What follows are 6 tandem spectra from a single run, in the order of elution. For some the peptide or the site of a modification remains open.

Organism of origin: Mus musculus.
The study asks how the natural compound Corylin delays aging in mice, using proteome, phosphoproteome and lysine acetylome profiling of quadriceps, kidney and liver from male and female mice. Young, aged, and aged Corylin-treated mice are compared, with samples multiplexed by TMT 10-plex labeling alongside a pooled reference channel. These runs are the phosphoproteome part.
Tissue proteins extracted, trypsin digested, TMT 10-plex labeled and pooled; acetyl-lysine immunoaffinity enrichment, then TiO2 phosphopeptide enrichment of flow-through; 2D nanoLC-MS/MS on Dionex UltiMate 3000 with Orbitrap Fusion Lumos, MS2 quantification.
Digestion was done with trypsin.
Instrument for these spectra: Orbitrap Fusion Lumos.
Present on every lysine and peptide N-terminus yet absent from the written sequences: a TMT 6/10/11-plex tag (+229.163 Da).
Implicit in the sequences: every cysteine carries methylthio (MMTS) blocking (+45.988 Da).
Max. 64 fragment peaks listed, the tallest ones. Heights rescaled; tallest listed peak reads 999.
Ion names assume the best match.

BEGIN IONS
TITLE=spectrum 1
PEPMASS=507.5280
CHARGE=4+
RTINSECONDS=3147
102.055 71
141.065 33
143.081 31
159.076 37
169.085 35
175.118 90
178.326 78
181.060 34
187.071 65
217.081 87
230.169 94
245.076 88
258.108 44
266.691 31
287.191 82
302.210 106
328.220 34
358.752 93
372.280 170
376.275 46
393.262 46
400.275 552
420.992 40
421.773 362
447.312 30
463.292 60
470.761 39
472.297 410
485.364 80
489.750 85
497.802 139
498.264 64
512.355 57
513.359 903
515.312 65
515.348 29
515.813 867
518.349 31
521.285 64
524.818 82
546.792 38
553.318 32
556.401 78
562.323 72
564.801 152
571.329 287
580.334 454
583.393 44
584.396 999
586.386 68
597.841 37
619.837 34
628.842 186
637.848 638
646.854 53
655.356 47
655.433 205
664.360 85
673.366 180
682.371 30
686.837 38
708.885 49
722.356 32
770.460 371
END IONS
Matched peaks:
175.118  y1
266.691  y2^2+
302.210  y3^2+
358.752  y4^2+
470.761  y6^2+
521.285  y7^2+
564.801  y8^2+
686.837  y10^2+
722.356  y11^2+
287.191  b1
400.275  b2
513.359  b3
584.396  b4
655.433  b5
770.460  b6
515.348  y2-17
586.386  y3-17
393.262  y5-98^2+
421.773  y6-98^2+
472.297  y7-98^2+
515.813  y8-98^2+
580.334  y9-98^2+
637.848  y10-98^2+
673.366  y11-98^2+
708.885  y12-98^2+
372.280  a2
485.364  a3
556.401  a4
141.065  TG-18 internal
143.081  AA internal
159.076  TG internal
187.071  AD internal
217.081  ES internal
245.076  DE internal
258.108  AAD internal
102.055  immonium E
230.169  intact tag
Candidate peptides:
1. GILAADESTGS[+79.9663]IAKR, probability 99%
Modified residues: phosphorylation on S11
Elemental formula: C78[13C]8H150N21[15N]2O30P
Calculated mass: 2026.0866 Da
Cleavages seen: 13 of 14

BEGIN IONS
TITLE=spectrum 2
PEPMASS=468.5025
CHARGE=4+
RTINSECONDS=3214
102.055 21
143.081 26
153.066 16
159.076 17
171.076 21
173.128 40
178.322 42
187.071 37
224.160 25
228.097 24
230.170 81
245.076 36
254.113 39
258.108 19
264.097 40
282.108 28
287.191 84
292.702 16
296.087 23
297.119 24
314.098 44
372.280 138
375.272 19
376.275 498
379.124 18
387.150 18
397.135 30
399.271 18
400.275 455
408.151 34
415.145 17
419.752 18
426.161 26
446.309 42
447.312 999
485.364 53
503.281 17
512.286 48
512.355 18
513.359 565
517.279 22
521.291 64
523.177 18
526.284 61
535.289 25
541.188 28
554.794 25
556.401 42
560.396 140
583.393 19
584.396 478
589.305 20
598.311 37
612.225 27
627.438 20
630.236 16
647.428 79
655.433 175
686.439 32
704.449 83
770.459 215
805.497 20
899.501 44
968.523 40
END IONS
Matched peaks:
376.275  y1
447.312  y2
224.160  y2^2+
560.396  y3
647.428  y4
704.449  y5
805.497  y6
287.191  b1
400.275  b2
513.359  b3
584.396  b4
655.433  b5
770.459  b6
899.501  b7
686.439  y5-18
968.523  b8-98
372.280  a2
485.364  a3
556.401  a4
627.438  a5
143.081  AA internal
159.076  TG internal
187.071  AD internal
245.076  DE internal
258.108  AAD internal
387.150  AADE internal
102.055  immonium E
230.170  intact tag
Candidate peptides:
1. GILAADES[+79.9663]TGSIAK, probability 98%
Modified residues: phosphorylation on S8
Elemental formula: C72[13C]8H138N17[15N]2O29P
Calculated mass: 1869.9855 Da
Cleavages seen: 13 of 13

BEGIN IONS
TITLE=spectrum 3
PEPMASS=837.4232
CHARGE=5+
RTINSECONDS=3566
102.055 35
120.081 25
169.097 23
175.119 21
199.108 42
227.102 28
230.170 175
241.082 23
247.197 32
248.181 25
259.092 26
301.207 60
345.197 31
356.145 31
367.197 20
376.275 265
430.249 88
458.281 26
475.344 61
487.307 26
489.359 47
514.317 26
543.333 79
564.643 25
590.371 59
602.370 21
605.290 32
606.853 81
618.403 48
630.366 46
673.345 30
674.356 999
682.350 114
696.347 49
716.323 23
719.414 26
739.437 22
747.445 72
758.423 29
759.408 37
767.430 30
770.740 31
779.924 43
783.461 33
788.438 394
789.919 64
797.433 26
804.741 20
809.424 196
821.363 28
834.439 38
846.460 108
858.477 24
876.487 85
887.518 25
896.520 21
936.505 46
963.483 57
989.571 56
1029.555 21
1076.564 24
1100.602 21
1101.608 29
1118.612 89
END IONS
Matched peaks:
376.275  y1
475.344  y2
590.371  y3
719.414  y4
834.439  y5
963.483  y6
1076.564  y7
301.207  b1
514.317  b3
789.919  b10^2+
846.460  b11^2+
1029.555  b15^2+
783.461  b6-98
896.520  b13-98^2+
936.505  b13-18^2+
367.197  PTPA internal
102.055  immonium E
230.170  intact tag
Candidate peptides:
1. ANVVTS[+79.9663]PKENIPTPALESTESSNTTIEDEDVK, probability 65%
2. ANVVT[+79.9663]SPKENIPTPALESTESSNTTIEDEDVK, probability 25%
Localization is not certain.
Organism: Mus musculus

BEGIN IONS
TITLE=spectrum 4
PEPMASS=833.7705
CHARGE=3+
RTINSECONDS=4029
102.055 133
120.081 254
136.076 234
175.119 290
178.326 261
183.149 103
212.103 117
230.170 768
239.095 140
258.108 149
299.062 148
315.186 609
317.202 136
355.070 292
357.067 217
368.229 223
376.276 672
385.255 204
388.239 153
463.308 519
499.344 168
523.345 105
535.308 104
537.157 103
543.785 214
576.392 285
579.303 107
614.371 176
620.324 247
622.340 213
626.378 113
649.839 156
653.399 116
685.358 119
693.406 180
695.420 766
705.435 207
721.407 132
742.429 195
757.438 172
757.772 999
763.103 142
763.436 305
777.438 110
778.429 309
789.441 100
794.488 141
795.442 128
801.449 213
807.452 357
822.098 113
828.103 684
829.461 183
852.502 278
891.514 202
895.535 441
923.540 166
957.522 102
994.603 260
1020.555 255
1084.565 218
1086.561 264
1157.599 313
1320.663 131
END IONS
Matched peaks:
376.276  y1
463.308  y2
576.392  y3
705.435  y4
852.502  y5
923.540  y6
499.344  b3
614.371  b4
742.429  b5
829.461  b6
957.522  b7
828.103  parent-17^3+
102.055  immonium E
120.081  immonium F
136.076  immonium Y
230.170  intact tag
Candidate peptides:
1. GIVDQSQQAYQEAFEISK, probability 90%
Modified residues: only the fixed ones
Elemental formula: C105[13C]8H177N25[15N]2O36
Calculated mass: 2498.3059 Da
Cleavages seen: 11 of 17
Organism: Mus musculus

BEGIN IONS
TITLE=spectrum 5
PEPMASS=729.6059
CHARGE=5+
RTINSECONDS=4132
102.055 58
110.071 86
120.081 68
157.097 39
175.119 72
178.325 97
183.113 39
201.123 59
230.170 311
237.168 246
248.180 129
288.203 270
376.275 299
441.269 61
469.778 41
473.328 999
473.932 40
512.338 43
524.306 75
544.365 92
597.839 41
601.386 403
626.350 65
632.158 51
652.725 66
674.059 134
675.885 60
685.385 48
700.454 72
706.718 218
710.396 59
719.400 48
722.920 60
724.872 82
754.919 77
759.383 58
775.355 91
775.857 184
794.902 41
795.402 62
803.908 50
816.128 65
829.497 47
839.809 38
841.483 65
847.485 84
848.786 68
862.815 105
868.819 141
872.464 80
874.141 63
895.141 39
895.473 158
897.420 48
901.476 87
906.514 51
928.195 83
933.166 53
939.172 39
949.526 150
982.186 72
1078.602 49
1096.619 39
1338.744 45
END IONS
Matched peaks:
376.275  y1
473.328  y2
237.168  y2^2+
544.365  y3
601.386  y4
700.454  y5
829.497  y6
441.269  b3^2+
724.872  b8^2+
803.908  b10^2+
706.718  b13^3+
848.786  b17^3+
872.464  b18^3+
901.476  b19^3+
939.172  b20^3+
982.186  b21^3+
524.306  b5-98^2+
597.839  b6-98^2+
626.350  b7-98^2+
675.885  b8-98^2+
719.400  b9-98^2+
759.383  b9-18^2+
754.919  b10-98^2+
794.902  b10-18^2+
157.097  GV internal
183.113  SL-18 internal
201.123  SL internal
512.338  PGK internal
102.055  immonium E
120.081  immonium F
230.170  intact tag
795.402  b10-18^2+ 13C
Candidate peptides:
1. FKM[+15.9949]PS[+79.9663]FGVSAPGKPSLEASLEVGAPK, probability 99%
Modified residues: oxidation on M3 and phosphorylation on S5
Elemental formula: C152[13C]16H272N33[15N]4O47PS
Calculated mass: 3642.9908 Da
Cleavages seen: 13 of 25
Organism: Mus musculus

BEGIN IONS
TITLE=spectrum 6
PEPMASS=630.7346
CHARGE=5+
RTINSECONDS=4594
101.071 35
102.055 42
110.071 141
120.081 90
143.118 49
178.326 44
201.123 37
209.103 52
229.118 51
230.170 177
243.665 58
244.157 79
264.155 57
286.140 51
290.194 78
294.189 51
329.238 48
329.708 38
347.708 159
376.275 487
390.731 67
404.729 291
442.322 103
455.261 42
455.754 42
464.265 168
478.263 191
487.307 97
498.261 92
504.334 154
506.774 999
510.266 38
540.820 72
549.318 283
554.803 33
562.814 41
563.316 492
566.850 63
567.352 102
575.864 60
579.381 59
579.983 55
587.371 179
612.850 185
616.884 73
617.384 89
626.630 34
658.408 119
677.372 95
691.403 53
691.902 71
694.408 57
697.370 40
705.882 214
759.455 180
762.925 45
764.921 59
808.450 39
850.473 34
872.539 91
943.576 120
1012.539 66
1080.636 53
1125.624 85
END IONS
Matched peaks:
376.275  y1
504.334  y2
329.238  b1
442.322  b2
579.381  b3
290.194  b3^2+
694.408  b4
347.708  b4^2+
808.450  b5
404.729  b5^2+
478.263  b6^2+
1012.539  b7
506.774  b7^2+
1125.624  b8
563.316  b8^2+
612.850  b9^2+
677.372  b10^2+
705.882  b11^2+
487.307  y2-17
244.157  y2-17^2+
587.371  y3-98
294.189  y3-98^2+
658.408  y4-98
329.708  y4-98^2+
759.455  y5-98
872.539  y6-98
943.576  y7-98
1080.636  y8-98
540.820  y8-98^2+
691.403  y11-98^2+
764.921  y12-98^2+
498.261  b7-17^2+
554.803  b8-17^2+
697.370  b11-17^2+
201.123  TV internal
209.103  HA internal
229.118  VE internal
286.140  VEG internal
101.071  immonium Q
102.055  immonium E
110.071  immonium H
120.081  immonium F
230.170  intact tag
691.902  y11-98^2+ 13C
Candidate peptides:
1. VIHDNFGIVEGLM[+15.9949]TTVHAITAT[+79.9663]QK, probability 99%
Modified residues: oxidation on M13 and phosphorylation on T22
Elemental formula: C131[13C]8H228N33[15N]2O43PS
Calculated mass: 3148.6398 Da
Cleavages seen: 13 of 23